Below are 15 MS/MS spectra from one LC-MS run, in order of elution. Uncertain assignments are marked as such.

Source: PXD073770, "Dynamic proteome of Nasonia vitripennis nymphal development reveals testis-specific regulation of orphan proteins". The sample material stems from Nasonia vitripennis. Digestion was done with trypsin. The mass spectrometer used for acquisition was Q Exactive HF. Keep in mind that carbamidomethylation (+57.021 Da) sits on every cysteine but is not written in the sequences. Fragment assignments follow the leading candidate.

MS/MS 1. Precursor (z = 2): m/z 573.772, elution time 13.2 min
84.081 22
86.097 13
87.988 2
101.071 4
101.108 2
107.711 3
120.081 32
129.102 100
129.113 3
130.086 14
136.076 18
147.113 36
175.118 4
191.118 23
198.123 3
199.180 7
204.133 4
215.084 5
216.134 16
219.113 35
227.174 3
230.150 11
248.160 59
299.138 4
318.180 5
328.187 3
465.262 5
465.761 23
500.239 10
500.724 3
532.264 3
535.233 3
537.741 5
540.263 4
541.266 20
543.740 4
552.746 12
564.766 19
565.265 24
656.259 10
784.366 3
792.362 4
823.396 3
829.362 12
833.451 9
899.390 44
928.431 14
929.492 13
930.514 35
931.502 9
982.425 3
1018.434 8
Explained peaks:
  129.102 y1-H2O
  248.160 y2
  899.390 b8
  147.113 y1
  219.113 b2
  120.081 imm. F
  565.265 precursor-NH3^2+
  191.118 a2
  84.081 imm. K-NH3
  564.766 precursor-H2O^2+
  928.431 y8
  130.086 y1-NH3
  829.362 y7
  230.150 y2-H2O
  500.239 y9^2+
  656.259 b6
  318.180 b3
  982.425 b9-H2O
  500.724 b9^2+
  784.366 b7
  101.108 imm. K
Suggested sequence: FAVNSDKDTK + a sodium ion in place of a proton (+21.982 Da) (site open) [fairly high]

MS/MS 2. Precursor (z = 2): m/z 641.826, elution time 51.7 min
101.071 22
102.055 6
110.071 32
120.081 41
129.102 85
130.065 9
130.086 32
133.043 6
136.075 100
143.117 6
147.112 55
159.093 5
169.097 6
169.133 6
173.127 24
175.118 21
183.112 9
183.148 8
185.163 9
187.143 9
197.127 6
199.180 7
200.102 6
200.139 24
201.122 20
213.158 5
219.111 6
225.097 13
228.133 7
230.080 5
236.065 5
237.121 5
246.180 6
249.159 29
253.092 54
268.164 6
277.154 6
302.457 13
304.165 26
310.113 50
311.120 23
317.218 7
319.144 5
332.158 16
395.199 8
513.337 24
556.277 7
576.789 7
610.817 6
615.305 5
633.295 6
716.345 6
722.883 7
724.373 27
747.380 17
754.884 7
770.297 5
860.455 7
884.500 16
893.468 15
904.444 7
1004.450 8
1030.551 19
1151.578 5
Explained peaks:
  129.102 y1-H2O
  147.112 y1
  253.092 b2
  310.113 b3
  110.071 imm. H
  130.086 y1-NH3
  513.337 y5
  1030.551 y9
  225.097 a2
  317.218 y3
  860.455 y7
  268.164 internal PVA
  246.180 y2
  102.055 imm. E
  159.093 imm. W
Suggested sequence: DHGIW[Dioxidation]EPVAVK [fairly high]
Modified residues: dioxidation on W5
Protein match: T-complex protein 1 subunit gamma (A0A7M6UMW5)

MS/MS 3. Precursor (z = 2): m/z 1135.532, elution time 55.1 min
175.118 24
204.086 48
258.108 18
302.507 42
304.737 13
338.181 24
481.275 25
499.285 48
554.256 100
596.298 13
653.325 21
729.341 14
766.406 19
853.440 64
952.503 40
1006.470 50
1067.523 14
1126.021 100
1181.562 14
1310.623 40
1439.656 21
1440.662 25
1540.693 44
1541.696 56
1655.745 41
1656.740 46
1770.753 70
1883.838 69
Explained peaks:
  554.256 y4
  1126.021 precursor-H2O^2+
  1770.753 y15
  1883.838 y16
  853.440 y7
  1541.696 y13 isotope
  1006.470 y17^2+
  499.285 b4
  1656.740 y14 isotope
  1540.693 y13
  1655.745 y14
  952.503 y8
  1310.623 y11
  481.275 b4-H2O
  1440.662 y12 isotope
  338.181 y2
  175.118 y1
  653.325 y5
  1439.656 y12
  766.406 y6
  258.108 b2
  1067.523 y9
  1181.562 y10
  729.341 b6
  596.298 b5-H2O
Suggested sequence: EQKLDDTEENDVSLVSEYR picked at isotope +1 [high]
Modified residues: none

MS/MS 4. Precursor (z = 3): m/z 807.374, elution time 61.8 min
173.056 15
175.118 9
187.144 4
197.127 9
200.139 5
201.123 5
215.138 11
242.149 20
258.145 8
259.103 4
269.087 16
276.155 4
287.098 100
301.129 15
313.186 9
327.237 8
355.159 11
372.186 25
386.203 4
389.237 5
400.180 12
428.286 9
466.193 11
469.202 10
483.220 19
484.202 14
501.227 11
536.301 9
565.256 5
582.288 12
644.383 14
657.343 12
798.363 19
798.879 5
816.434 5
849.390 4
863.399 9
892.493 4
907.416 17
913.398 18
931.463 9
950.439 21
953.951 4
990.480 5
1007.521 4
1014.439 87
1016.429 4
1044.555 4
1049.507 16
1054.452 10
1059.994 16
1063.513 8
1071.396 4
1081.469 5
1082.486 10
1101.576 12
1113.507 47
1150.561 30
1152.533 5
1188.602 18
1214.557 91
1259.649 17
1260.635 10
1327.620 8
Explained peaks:
  1059.994 y19^2+
  301.129 b2
  644.383 y5
  175.118 y1
  990.480 y8-NH3
  1071.396 b10
  1007.521 y8
  892.493 y7
  953.951 y17^2+
Suggested sequence: YHPDGEGGEEVEIDFTPPFKR picked at isotope +1 [fairly high]
Modified residues: none
Protein match: Lysine--tRNA ligase (100114247, A0A7M7IQY8)

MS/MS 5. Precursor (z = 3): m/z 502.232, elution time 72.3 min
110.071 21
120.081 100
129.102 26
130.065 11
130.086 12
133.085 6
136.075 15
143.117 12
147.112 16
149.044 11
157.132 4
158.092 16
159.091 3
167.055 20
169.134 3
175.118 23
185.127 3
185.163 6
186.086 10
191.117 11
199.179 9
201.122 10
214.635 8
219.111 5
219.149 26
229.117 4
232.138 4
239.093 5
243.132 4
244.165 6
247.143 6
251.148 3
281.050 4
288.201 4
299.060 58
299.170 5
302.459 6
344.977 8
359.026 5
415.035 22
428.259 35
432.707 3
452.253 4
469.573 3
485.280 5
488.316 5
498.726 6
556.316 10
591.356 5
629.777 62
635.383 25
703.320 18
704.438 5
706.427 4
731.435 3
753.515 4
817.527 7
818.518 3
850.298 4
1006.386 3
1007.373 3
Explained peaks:
  120.081 imm. F
  629.777 y12^2+
  428.259 y4
  219.149 a2
  175.118 y1
  703.320 y13^2+
  158.092 y1-NH3
  556.316 y6
  214.635 y4^2+
  498.726 y10^2+
  247.143 b2
  232.138 y2
  1006.386 b9
Suggested sequence: VFFDMTADGAPVGR with a sodium ion in place of a proton (+21.982 Da) (unlocalised) [fairly high]
Protein match: Peptidyl-prolyl cis-trans isomerase (100114083, K7IM71)

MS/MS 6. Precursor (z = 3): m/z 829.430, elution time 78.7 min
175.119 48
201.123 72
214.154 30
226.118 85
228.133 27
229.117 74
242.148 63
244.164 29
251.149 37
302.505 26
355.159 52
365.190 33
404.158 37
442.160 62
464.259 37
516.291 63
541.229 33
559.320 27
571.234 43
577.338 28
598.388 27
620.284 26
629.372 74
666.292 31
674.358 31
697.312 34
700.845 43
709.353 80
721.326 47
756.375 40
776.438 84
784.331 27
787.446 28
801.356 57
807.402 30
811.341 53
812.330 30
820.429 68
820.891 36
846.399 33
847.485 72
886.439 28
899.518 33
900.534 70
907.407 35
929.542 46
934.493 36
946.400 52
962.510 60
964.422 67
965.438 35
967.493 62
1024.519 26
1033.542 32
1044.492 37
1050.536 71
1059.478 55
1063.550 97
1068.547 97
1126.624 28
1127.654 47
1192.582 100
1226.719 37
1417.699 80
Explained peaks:
  1192.582 y10
  1068.547 b9
  1063.550 y9
  226.118 internal PQ
  776.438 y6
  1417.699 y12
  709.353 y12^2+
  629.372 y5
  847.485 y7
  1050.536 b9-H2O
  820.429 b7
  516.291 y4
  967.493 b8
  962.510 y8
  355.159 internal PQE
  175.119 y1
  700.845 y12-NH3^2+
  571.234 internal PQETD
  464.259 b4
  251.149 b2
  365.190 b3
  846.399 b15-H2O^2+
  674.358 b6-NH3
  577.338 b5
  228.133 internal LN
Suggested sequence: IHNVLNEFTPQETDAFINQVR picked at isotope +1 [fairly high]
Modified residues: none
Protein match: MIF4G domain-containing protein (100114497, A0A7M7G537)

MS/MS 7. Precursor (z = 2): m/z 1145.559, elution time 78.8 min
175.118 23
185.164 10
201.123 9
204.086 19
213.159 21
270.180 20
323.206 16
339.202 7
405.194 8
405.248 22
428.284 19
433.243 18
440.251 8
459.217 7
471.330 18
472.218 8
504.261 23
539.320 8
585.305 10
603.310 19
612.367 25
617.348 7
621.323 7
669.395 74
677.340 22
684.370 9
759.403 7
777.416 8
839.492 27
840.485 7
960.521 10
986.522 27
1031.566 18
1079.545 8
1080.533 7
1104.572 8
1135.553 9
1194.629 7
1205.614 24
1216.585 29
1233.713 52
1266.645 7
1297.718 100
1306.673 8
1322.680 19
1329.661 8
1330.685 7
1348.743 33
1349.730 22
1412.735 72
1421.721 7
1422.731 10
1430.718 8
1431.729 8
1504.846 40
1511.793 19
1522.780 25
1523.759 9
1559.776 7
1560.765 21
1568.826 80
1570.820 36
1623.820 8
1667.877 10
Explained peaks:
  1412.735 y12-H2O
  1216.585 y10
  175.118 y1
  1135.553 precursor-H2O^2+
  1079.545 y9
  1431.729 y12 isotope
  1329.661 y11
  1430.718 y12
  1559.776 y13
Suggested sequence: SGQDVEIETLHESALFIEDR picked at isotope +2 [medium]

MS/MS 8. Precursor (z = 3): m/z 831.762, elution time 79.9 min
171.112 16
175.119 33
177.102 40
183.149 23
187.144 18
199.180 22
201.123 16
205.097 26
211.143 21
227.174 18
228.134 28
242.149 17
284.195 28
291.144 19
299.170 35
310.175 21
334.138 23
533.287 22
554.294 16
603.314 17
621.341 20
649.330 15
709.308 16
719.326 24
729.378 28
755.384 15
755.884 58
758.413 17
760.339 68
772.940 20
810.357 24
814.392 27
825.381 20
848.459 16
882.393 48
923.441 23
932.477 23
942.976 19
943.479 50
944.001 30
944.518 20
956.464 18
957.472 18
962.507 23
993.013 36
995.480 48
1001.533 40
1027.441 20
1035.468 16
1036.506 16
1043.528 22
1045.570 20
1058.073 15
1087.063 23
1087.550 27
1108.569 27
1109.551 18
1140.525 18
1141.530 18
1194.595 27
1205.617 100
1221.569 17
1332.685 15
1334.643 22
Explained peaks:
  1205.617 y10
  995.480 y8
  882.393 y7
  175.119 y1
  1108.569 y9
  719.326 y6
  242.149 b2
  603.314 y10^2+
  554.294 b5-H2O
Suggested sequence: QISKDELVTCLPILYSNVEDR picked at isotope +1 [fairly high]
Modified residues: only the fixed ones

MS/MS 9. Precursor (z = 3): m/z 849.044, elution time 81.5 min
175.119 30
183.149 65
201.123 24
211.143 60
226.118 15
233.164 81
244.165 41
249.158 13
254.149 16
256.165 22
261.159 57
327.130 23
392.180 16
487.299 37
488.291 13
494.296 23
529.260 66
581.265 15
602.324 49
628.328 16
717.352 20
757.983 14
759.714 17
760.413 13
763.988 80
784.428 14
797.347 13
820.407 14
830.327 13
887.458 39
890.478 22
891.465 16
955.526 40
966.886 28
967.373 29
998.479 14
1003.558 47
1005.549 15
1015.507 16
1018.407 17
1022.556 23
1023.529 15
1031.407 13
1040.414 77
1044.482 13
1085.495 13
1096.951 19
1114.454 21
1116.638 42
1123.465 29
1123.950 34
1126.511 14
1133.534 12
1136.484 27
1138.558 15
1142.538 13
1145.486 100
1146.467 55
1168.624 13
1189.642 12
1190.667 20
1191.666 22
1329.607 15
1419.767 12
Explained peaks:
  1145.486 y20^2+
  763.988 y20^3+
  1040.414 y18^2+
  602.324 y5
  887.458 y8
  487.299 y4
  175.119 y1
  966.886 y17^2+
  1136.484 y20-H2O^2+
  256.165 b3
  717.352 y6
  1096.951 y19^2+
  1015.507 y9
  998.479 y9-NH3
  830.327 y14^2+
  1031.407 y18-H2O^2+
Suggested sequence: GVVPLFGTDDECTTQGLDDLQAR with a calcium ion in place of two protons (+37.947 Da); the site is not settled [fairly high]
Protein match: Fructose-bisphosphate aldolase (100118253, A0A7M7Q3V4)

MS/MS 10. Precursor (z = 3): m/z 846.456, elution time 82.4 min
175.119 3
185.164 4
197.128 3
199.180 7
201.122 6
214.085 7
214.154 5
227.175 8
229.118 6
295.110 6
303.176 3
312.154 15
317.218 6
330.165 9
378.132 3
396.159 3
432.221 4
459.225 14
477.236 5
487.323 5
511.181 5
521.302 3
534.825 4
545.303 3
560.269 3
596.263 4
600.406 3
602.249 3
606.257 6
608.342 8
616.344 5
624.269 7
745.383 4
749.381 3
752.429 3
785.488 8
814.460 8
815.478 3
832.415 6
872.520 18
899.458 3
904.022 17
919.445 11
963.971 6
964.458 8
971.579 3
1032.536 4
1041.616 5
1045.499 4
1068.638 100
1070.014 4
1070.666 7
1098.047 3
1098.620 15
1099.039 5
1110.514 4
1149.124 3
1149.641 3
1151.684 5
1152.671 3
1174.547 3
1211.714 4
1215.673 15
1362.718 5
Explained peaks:
  227.175 b2
  199.180 a2
  899.458 y15^2+
  175.119 y1
  1098.047 y19^2+
  749.381 y12^2+
Suggested sequence: LLLGPENTAQIEFLM[Oxidation]EVTDKTR picked at isotope +3 [very low]

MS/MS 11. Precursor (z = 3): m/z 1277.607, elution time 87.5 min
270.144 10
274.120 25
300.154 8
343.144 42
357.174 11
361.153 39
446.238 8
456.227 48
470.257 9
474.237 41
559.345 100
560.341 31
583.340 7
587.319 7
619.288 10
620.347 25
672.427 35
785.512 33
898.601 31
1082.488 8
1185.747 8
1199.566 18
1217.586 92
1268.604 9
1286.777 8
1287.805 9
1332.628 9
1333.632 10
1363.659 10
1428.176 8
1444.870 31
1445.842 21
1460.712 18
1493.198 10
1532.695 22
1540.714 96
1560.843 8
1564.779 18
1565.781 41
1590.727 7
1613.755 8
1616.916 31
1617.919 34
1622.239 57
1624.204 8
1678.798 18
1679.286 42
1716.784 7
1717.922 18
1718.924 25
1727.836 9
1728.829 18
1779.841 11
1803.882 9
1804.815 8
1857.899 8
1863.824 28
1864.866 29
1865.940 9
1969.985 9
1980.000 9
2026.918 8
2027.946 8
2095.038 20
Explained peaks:
  1540.714 y26^2+
  1217.586 y10
  1622.239 y27^2+
  456.227 b4-H2O
  1679.286 b28^2+
  343.144 b3-H2O
  474.237 b4
  361.153 b3
  620.347 y5
  274.120 b2
  1678.798 y28^2+
  1199.566 y10-H2O
  1460.712 y12
  1333.632 y11 isotope
  1332.628 y11
  1803.882 y15
  446.238 a4
  2026.918 b17
  1613.755 y27-NH3^2+
  587.319 b5
Suggested sequence: LCSIIYPEENDVGEFFLTLEKDPQQEDFLQGR picked at isotope +1 [low]; or LCSIIYPEEN[Deamidated]DVGEFFLTLEKDPQQEDFLQGR [very low]

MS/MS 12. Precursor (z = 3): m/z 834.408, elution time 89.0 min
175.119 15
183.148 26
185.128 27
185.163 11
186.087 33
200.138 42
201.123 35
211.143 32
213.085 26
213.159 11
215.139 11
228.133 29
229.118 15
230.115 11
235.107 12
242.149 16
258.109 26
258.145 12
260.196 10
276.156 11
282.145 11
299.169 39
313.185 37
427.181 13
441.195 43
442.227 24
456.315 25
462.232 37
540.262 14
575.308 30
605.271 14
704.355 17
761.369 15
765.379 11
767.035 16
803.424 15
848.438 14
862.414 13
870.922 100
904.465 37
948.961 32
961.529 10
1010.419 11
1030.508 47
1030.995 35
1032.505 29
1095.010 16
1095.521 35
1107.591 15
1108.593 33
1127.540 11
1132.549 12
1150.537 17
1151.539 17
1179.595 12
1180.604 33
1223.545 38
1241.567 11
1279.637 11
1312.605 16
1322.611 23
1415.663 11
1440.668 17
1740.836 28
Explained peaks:
  870.922 y14^2+
  1030.508 y17^2+
  1223.545 b11
  462.232 y3
  904.465 y7
  313.185 b3
  1095.521 y18^2+ isotope
  201.123 internal TV
  948.961 y16^2+
  575.308 y4
  1740.836 y14
  185.128 b2
  213.085 internal PD
  258.109 internal QE
  442.227 b4
  1322.611 b12
  704.355 y5
  1150.537 y19-NH3^2+
  242.149 internal IQ
  1095.010 y18^2+
  761.369 b7
  229.118 internal DI
  803.424 y6
  862.414 y14-NH3^2+
  258.145 y2-H2O
  1179.595 y9
  276.156 y2
  1415.663 y11
Suggested sequence: AIQEYGVPDIDVFQTVELWEK + a sodium ion in place of a proton (+21.982 Da) (site open) [fairly high]
Protein match: Calponin (100114168, A0A7M7LIR2)

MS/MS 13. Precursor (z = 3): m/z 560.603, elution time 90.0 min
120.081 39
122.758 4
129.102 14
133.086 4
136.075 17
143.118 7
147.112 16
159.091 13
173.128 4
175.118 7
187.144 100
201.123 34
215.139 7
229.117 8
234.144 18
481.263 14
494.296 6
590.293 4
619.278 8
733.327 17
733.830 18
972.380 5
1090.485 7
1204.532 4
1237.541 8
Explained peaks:
  187.144 a2
  120.081 imm. F
  201.123 internal LS
  733.830 y12^2+ isotope
  234.144 y2
  733.327 y12^2+
  147.112 y1
  129.102 y1-H2O
  159.091 imm. W
  229.117 internal LD
  1237.541 y10
  619.278 y10^2+
  1090.485 y9
  215.139 b2
  494.296 y4
  173.128 internal LS-CO
Suggested sequence: TLDIFDGTWDFLSK and a sodium ion in place of a proton (+21.982 Da), position not fixed by the fragments [low]

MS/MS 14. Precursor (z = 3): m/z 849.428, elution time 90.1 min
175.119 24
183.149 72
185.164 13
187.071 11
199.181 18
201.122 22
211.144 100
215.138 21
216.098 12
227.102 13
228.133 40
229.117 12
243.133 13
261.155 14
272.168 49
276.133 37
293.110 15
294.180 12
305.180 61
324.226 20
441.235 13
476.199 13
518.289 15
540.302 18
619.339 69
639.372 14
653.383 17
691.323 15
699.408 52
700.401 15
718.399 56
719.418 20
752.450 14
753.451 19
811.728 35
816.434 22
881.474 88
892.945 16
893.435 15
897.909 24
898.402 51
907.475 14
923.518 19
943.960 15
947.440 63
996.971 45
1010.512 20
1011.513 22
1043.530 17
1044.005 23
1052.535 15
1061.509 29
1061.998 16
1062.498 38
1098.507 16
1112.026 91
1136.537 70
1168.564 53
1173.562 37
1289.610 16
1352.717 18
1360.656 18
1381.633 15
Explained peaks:
  211.144 b2
  1112.026 y20^2+
  881.474 y8
  183.149 a2
  619.339 y6
  947.440 y17^2+
  305.180 y3
  718.399 y7
  1168.564 y21^2+
  898.402 y16^2+ isotope
  996.971 y18^2+
  228.133 internal NL
  1173.562 y10
  811.728 y22^3+
  1061.509 y19^2+
  897.909 y16^2+
  1011.513 y9 isotope
  201.122 internal VT
  215.138 internal LT
  1010.512 y9
  324.226 b3
  923.518 b9
  540.302 internal PLTEV
  653.383 b6
  293.110 internal YE
  691.323 y12^2+
  700.401 y7-H2O
  1381.633 y12
  518.289 y5
  752.450 b7
  639.372 internal PLTEVV
  441.235 y8^2+
  243.133 internal LE
  216.098 internal TN
  229.117 internal EV
Suggested sequence: LPLTEVVGNLEADYEYVTNVGTK and a sodium ion in place of a proton (+21.982 Da), position not fixed by the fragments [fairly high]
Protein match: Prolyl endopeptidase (A0A7M7LLY6)

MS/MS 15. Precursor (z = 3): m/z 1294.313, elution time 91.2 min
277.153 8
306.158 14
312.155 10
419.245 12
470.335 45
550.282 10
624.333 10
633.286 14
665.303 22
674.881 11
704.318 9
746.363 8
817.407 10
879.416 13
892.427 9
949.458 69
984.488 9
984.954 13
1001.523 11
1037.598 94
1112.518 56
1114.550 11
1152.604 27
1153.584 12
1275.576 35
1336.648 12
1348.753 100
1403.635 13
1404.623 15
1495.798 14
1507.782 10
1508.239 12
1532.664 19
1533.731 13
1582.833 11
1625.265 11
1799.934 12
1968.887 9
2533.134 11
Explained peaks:
  1348.753 y12
  1037.598 y9
  470.335 y4
  1152.604 y10
  633.286 b6
  1495.798 y13
  984.954 b18^2+
  1582.833 y14
  674.881 y12^2+
  817.407 b8
  312.155 internal PVD
  1968.887 b18
  746.363 b7
Suggested sequence: IADGFELAAQCAIDHLNEISESFPVDPNNLEPLIK picked at isotope +1 [fairly high]
Modified residues: only the fixed ones
Protein match: T-complex protein 1 subunit epsilon (100115898, A0A7M7G6V9)